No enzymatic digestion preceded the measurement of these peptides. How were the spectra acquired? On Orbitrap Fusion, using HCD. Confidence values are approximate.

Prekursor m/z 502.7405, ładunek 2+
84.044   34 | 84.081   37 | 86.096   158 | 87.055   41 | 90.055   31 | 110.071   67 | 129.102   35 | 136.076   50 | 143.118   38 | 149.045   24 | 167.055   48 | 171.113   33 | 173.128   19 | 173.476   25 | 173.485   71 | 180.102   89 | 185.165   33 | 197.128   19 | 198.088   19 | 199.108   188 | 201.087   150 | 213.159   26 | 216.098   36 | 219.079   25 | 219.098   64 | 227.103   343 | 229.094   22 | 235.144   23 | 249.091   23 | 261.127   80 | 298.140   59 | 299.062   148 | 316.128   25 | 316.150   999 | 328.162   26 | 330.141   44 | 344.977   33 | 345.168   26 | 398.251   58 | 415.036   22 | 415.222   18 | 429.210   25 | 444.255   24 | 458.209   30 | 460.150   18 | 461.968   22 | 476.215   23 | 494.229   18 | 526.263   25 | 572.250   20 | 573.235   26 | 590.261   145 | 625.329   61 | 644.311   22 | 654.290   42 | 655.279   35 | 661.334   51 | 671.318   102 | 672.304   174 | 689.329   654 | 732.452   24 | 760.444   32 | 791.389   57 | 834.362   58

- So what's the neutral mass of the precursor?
  The expression (m/z − 1.00728) × 2 evaluates to 1003.466 Da.

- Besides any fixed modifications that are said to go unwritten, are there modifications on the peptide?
  Yes, the peptide is modified: oxidation on M2.

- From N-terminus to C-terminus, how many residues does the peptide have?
  The peptide is 9 residues long.

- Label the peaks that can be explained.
  316.15	y(3)+
689.33	b(6)+
227.10	PE internal
199.11	PE-CO internal
672.30	b(6)-NH3+
86.10	Imm-L/I
201.09	y(2)-H2O+
590.26	b(5)+
671.32	b(6)-H2O+
261.13	b(2)+
219.10	y(2)+
625.33	b(6)-CH4SO+
298.14	y(3)-H2O+
661.33	a(6)+
330.14	TNN internal
87.06	Imm-N
216.10	TN internal
84.04	Imm-E-H2O
90.06	y(1)+
458.21	b(4)-H2O+
573.24	b(5)-NH3+
328.16	NNV internal
526.26	b(5)-CH4SO+
429.21	TNNV internal
249.09	M[Oxidation]T internal
476.22	b(4)+
229.09	NN internal
572.25	b(5)-H2O+
197.13	b(2)-CH4SO+
198.09	TN-H2O internal
494.23	parent-NH3++
415.22	y(4)+

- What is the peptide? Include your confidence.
  LM[Oxidation]TNNVPEA
Probability correct: 99%
Not ruled out: nothing close

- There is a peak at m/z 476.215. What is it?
  That peak, m/z 476.215, is b(4)+: the first 4 residues (LMTN), charge 1+.

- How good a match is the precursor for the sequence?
  Compared with the calculated m/z (502.7395), the error amounts to +2.0 ppm.